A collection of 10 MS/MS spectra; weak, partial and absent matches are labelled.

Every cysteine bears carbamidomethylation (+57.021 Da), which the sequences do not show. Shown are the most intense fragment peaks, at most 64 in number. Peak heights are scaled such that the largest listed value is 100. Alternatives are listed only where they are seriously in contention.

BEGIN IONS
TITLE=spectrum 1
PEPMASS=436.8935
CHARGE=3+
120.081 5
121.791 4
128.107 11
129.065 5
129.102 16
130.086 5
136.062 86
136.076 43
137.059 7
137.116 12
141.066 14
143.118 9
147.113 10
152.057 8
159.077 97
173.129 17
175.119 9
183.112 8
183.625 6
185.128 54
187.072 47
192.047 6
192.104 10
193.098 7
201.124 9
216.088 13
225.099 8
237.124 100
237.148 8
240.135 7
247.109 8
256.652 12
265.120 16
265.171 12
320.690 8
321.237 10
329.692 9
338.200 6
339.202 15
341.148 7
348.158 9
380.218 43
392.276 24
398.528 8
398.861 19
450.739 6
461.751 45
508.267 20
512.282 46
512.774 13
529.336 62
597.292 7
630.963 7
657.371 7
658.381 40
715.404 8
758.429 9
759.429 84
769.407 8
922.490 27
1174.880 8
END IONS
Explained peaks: 185.128 = y1 | 321.237 = y2 | 392.276 = y3 | 529.336 = y4 | 265.171 = y4(2+) | 658.381 = y5 | 329.692 = y5(2+) | 759.429 = y6 | 380.218 = y6(2+) | 922.490 = y7 | 461.751 = y7(2+) | 512.282 = y8(2+) | 187.072 = b2 | 320.690 = y5-H2O(2+) | 159.077 = a2 | 173.129 = int. VT-CO | 183.112 = int. VT-H2O | 201.124 = int. VT | 237.124 = int. TY-CO | 247.109 = int. TY-H2O | 265.120 = int. TY | 136.076 = imm(Y)
Peptide candidates:
1. DAVTYTEHAK[+8.0142]R[+10.0083]: 99%
PTMs: a heavy SILAC label on K10 and a heavy SILAC label on R11; Monoisotopic mass: 1307.6589 Da; Mass error: -0.2 ppm; Bonds covered: 9 of 10; Organism: Homo sapiens

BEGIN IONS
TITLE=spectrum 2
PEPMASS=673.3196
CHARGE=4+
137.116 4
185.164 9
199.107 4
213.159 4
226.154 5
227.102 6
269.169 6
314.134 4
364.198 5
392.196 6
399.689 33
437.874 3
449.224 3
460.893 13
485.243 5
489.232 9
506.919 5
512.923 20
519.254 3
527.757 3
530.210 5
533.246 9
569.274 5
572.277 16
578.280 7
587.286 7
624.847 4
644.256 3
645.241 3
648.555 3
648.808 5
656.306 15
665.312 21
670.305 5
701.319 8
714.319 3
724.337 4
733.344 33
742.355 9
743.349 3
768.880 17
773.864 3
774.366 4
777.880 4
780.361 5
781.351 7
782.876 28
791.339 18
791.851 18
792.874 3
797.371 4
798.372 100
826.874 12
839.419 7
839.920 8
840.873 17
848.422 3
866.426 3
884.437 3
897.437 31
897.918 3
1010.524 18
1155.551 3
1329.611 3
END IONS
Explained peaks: 269.169 = y2 | 485.243 = y4 | 572.277 = y5 | 701.319 = y6 | 798.372 = y7 | 399.689 = y7(2+) | 897.437 = y8 | 449.224 = y8(2+) | 1010.524 = y9 | 533.246 = b4 | 670.305 = b5 | 392.196 = b6(2+) | 884.437 = b7 | 791.339 = b14(2+) | 840.873 = b15(2+) | 137.116 = y1-H2O | 780.361 = y7-H2O | 781.351 = y7-NH3 | 866.426 = b7-H2O | 527.757 = b9-H3PO4(2+) | 1155.551 = b10-H3PO4 | 578.280 = b10-H3PO4(2+) | 1329.611 = b12-H3PO4 | 665.312 = b12-H3PO4(2+) | 742.355 = b14-H3PO4(2+) | 848.422 = b16-H3PO4(2+) | 185.164 = int. VI-CO | 199.107 = int. PE-CO | 213.159 = int. VI | 227.102 = int. PE | 314.134 = int. PES | 530.210 = int. PESSE | 644.256 = int. PESSEN | 791.851 = b14(2+) iso1
Peptide candidates:
1. HR[+10.0083]NDHLTS[+79.9663]TTSSPGVIVPESSENK[+8.0142]: 40%
2. HR[+10.0083]NDHLTSTTSS[+79.9663]PGVIVPESSENK[+8.0142]: 35%
3. HR[+10.0083]NDHLTST[+79.9663]TSSPGVIVPESSENK[+8.0142]: 10%
4. HR[+10.0083]NDHLTSTTS[+79.9663]SPGVIVPESSENK[+8.0142]: 5%
Organism: Homo sapiens

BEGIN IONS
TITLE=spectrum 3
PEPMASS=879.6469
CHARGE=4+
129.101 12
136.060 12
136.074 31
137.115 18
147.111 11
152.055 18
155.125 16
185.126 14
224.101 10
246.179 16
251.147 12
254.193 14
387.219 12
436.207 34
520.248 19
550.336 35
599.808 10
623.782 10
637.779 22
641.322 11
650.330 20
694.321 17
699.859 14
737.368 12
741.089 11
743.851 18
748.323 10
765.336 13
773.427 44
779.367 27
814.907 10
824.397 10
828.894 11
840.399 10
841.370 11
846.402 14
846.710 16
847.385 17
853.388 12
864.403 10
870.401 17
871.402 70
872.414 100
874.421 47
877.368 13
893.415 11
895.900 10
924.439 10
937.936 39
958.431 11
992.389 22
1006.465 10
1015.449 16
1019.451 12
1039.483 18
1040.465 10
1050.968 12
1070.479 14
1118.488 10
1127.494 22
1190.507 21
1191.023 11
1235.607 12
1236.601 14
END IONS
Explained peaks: none made
Peptide candidates: no peptide assigned

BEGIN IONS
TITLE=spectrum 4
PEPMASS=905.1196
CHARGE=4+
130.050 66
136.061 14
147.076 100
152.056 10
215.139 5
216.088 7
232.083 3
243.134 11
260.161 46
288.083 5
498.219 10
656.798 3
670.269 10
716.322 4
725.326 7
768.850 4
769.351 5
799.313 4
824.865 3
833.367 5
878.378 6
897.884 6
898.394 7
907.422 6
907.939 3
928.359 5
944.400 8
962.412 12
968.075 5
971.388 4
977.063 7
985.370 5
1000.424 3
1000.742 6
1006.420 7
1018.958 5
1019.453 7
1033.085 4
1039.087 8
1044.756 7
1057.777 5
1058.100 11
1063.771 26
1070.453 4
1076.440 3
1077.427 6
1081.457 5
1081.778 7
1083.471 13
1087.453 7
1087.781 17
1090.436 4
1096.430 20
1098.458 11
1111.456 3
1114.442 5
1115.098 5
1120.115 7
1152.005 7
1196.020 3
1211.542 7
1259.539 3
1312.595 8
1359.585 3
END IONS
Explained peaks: 147.076 = y1 | 260.161 = y2 | 878.378 = y23(3+) | 498.219 = b4 | 670.269 = b6 | 799.313 = b7 | 928.359 = b8 | 985.370 = b9 | 1098.458 = b10 | 1211.542 = b11 | 1312.595 = b12 | 656.798 = b12(2+) | 725.326 = b13(2+) | 768.850 = b14(2+) | 833.367 = b15(2+) | 897.884 = b16(2+) | 962.412 = b17(2+) | 1018.958 = b18(2+) | 1083.471 = b19(2+) | 1152.005 = b20(2+) | 977.063 = b25(3+) | 1000.742 = b26(3+) | 1039.087 = b27(3+) | 1077.427 = b28(3+) | 1096.430 = b29(3+) | 1120.115 = b30(3+) | 130.050 = y1-NH3 | 243.134 = y2-NH3 | 1081.457 = b10-NH3 | 716.322 = b13-H2O(2+) | 824.865 = b15-NH3(2+) | 1070.453 = a10 | 215.139 = int. LT | 288.083 = int. DDG | 769.351 = b14(2+) iso1 | 898.394 = b16(2+) iso1 | 1019.453 = b18(2+) iso1
Peptide candidates:
1. TR[+10.0083]DDGDEEGLLTHSEEELEHS[+79.9663]QDTDADDGALQ: 80%
2. TR[+10.0083]DDGDEEGLLTHSEEELEHSQDT[+79.9663]DADDGALQ: 15%
Organism: Homo sapiens

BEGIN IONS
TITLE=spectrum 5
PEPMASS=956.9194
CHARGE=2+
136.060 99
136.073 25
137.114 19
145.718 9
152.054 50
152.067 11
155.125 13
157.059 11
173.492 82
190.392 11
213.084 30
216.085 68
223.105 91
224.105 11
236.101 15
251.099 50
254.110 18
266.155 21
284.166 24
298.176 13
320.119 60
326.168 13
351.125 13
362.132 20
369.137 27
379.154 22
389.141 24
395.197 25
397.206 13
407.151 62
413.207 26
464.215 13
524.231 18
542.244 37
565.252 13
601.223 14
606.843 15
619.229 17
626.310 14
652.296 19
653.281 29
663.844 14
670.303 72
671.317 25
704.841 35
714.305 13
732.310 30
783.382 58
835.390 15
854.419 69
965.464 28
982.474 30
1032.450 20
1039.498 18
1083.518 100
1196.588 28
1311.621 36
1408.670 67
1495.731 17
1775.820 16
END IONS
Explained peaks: 155.125 = y1 | 284.166 = y2 | 413.207 = y3 | 542.244 = y4 | 670.303 = y5 | 783.382 = y6 | 854.419 = y7 | 982.474 = y8 | 1083.518 = y9 | 1196.588 = y10 | 1311.621 = y11 | 1408.670 = y12 | 704.841 = y12(2+) | 1495.731 = y13 | 251.099 = b2 | 137.114 = y1-H2O | 266.155 = y2-H2O | 395.197 = y3-H2O | 524.231 = y4-H2O | 652.296 = y5-H2O | 653.281 = y5-NH3 | 965.464 = y8-NH3 | 320.119 = b3-H3PO4 | 407.151 = b4-H3PO4 | 619.229 = b6-H3PO4 | 732.310 = b7-H3PO4 | 1032.450 = b10-H3PO4 | 223.105 = a2 | 213.084 = int. PD | 326.168 = int. PDI | 626.310 = int. PDITQA | 136.073 = imm(Y) | 224.105 = a2 iso1 | 671.317 = y5 iso1
Peptide candidates:
1. SYS[+79.9663]SPDITQAIQEEEK[+8.0142]: 55%
2. SYSS[+79.9663]PDITQAIQEEEK[+8.0142]: 40%
Organism: Homo sapiens

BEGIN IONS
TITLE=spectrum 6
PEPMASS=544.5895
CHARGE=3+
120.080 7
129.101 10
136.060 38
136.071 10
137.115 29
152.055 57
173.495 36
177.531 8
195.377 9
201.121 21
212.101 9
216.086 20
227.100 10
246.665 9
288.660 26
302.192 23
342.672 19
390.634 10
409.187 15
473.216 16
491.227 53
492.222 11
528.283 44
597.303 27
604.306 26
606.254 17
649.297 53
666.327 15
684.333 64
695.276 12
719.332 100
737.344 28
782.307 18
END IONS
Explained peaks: none made
Peptide candidates: no reliable match

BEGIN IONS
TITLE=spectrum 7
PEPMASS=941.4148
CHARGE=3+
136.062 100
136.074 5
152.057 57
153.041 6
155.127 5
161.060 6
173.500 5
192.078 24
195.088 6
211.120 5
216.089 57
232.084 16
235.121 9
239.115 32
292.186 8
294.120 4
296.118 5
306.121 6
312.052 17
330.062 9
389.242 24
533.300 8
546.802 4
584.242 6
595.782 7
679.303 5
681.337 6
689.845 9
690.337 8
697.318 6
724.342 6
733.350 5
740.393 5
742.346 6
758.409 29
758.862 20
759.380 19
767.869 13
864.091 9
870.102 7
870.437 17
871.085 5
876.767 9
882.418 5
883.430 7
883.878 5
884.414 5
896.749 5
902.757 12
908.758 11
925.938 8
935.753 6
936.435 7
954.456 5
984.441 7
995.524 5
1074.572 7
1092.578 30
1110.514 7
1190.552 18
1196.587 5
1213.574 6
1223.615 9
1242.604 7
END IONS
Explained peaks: 155.127 = y1 | 292.186 = y2 | 389.242 = y3 | 533.300 = y5 | 758.409 = y7 | 1190.552 = y11 | 595.782 = y11(2+) | 239.115 = b2 | 584.242 = b5 | 697.318 = b6 | 883.430 = b8 | 954.456 = b9 | 689.845 = b13(2+) | 733.350 = b14(2+) | 740.393 = y7-H2O | 995.524 = y10-H3PO4 | 1092.578 = y11-H3PO4 | 546.802 = y11-H3PO4(2+) | 742.346 = y14-H3PO4(2+) | 679.303 = b6-H2O | 936.435 = b9-H2O | 1110.514 = b11-H2O | 1223.615 = b12-H2O | 724.342 = b14-H2O(2+) | 767.869 = b15-H3PO4(2+) | 211.120 = a2 | 908.758 = prec-H3PO4(3+) | 935.753 = prec-NH3(3+) | 690.337 = b13(2+) iso1
Peptide candidates:
1. HTEDTISVASSLHSS[+79.9663]PPAS[+79.9663]PQGSPHK[+8.0142]: 80%
2. HTEDTISVASSLHS[+79.9663]SPPAS[+79.9663]PQGSPHK[+8.0142]: 15%
Organism: Homo sapiens

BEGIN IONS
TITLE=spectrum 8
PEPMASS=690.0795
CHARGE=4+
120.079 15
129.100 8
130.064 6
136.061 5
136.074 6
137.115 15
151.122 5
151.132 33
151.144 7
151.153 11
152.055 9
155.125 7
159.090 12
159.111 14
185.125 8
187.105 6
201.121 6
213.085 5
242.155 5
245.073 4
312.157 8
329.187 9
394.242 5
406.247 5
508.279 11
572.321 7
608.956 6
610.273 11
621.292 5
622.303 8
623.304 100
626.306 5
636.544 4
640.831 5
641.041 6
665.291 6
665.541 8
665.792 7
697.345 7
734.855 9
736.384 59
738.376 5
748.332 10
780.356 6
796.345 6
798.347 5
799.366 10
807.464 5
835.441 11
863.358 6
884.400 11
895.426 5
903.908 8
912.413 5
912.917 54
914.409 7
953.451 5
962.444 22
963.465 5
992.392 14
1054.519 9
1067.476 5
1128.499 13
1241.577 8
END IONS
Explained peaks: 155.125 = y1 | 242.155 = y2 | 329.187 = y3 | 748.332 = y7 | 863.358 = y8 | 992.392 = y9 | 1128.499 = y10 | 1241.577 = y11 | 621.292 = y11(2+) | 734.855 = y13(2+) | 799.366 = y14(2+) | 394.242 = b3 | 508.279 = b4 | 623.304 = b5 | 312.157 = b5(2+) | 736.384 = b6 | 835.441 = b7 | 137.115 = y1-H2O | 884.400 = y16-H3PO4(2+) | 912.917 = y17-H3PO4(2+) | 962.444 = y18-H3PO4(2+) | 807.464 = a7 | 245.073 = int. ED
Peptide candidates:
1. R[+10.0083]LNNDLVGS[+79.9663]TENLLK[+8.0142]EDSCTASSK[+8.0142]: 80%
2. R[+10.0083]LNNDLVGST[+79.9663]ENLLK[+8.0142]EDSCTASSK[+8.0142]: 20%
Organism: Homo sapiens

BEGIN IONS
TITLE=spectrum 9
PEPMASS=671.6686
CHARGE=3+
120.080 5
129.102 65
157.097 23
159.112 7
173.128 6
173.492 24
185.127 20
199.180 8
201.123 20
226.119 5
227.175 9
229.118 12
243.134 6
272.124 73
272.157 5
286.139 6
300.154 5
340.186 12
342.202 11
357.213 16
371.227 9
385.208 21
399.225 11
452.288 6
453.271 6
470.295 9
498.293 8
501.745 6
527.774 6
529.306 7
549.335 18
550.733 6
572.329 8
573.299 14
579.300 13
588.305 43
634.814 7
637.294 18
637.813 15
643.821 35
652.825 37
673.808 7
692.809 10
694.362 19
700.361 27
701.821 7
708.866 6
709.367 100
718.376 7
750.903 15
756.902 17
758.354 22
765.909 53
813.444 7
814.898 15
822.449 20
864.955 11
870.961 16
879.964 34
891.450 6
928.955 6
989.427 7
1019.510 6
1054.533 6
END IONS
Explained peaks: 185.127 = y1 | 452.288 = y3 | 549.335 = y4 | 989.427 = y8 | 637.294 = y11(2+) | 701.821 = y12(2+) | 758.354 = y13(2+) | 814.898 = y14(2+) | 928.955 = y16(2+) | 157.097 = b2 | 272.124 = b3 | 385.208 = b4 | 498.293 = b5 | 891.450 = y8-H3PO4 | 1019.510 = y9-H3PO4 | 550.733 = y9-NH3(2+) | 588.305 = y11-H3PO4(2+) | 652.825 = y12-H3PO4(2+) | 692.809 = y12-H2O(2+) | 709.367 = y13-H3PO4(2+) | 765.909 = y14-H3PO4(2+) | 822.449 = y15-H3PO4(2+) | 879.964 = y16-H3PO4(2+) | 129.102 = a2 | 357.213 = a4 | 470.295 = a5 | 199.180 = int. LL-CO | 201.123 = int. DL-CO | 227.175 = int. LL | 229.118 = int. DL | 243.134 = int. LE | 286.139 = int. EGV | 300.154 = int. LEG | 342.202 = int. DLL | 399.225 = int. LEGV
Peptide candidates:
1. GVDLLLEGVQGESS[+79.9663]PTR[+10.0083]R[+10.0083]: 80%
2. GVDLLLEGVQGES[+79.9663]SPTR[+10.0083]R[+10.0083]: 20%
Organism: Homo sapiens

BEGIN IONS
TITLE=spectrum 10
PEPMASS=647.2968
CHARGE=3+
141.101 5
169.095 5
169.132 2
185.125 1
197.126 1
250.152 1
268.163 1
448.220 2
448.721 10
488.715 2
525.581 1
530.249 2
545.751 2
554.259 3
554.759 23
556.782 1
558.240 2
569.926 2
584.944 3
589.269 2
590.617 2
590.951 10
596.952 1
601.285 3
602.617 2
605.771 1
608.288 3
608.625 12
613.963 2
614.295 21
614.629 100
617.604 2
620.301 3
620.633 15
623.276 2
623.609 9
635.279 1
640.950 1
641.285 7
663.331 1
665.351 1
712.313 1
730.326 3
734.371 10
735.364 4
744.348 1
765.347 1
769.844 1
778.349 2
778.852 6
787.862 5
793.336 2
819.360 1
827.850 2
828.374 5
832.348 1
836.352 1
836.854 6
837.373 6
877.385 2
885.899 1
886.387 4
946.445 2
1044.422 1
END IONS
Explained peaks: 185.125 = y1 | 530.249 = y6 | 601.285 = y7 | 730.326 = y8 | 448.721 = y9(2+) | 554.759 = y11(2+) | 793.336 = y15(2+) | 836.854 = y16(2+) | 558.240 = y16(3+) | 886.387 = y17(2+) | 623.609 = y18(3+) | 169.095 = b2 | 268.163 = b3 | 665.351 = b7 | 832.348 = b8 | 1044.422 = b10 | 605.771 = b11(2+) | 712.313 = y8-H2O | 545.751 = y11-H2O(2+) | 589.269 = y12-H3PO4(2+) | 744.348 = y15-H3PO4(2+) | 787.862 = y16-H3PO4(2+) | 827.850 = y16-H2O(2+) | 877.385 = y17-H2O(2+) | 250.152 = b3-H2O | 734.371 = b8-H3PO4 | 946.445 = b10-H3PO4 | 556.782 = b11-H3PO4(2+) | 141.101 = a2 | 614.629 = prec-H3PO4(3+) | 641.285 = prec-H2O(3+) | 169.132 = int. PV-CO | 197.126 = int. PV | 735.364 = b8-H3PO4 iso1
Peptide candidates:
1. APVSGSR[+10.0083]S[+79.9663]PDR[+10.0083]EASGSGGR[+10.0083]: 99%
PTMs: a heavy SILAC label on R7, phosphorylation on S8, a heavy SILAC label on R11 and a heavy SILAC label on R19; Monoisotopic mass: 1938.8687 Da; Mass error: -0.1 ppm; Bonds covered: 11 of 18; Organism: Homo sapiens

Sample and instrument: Sample organism: Homo sapiens. Note that the instrument was Orbitrap Fusion.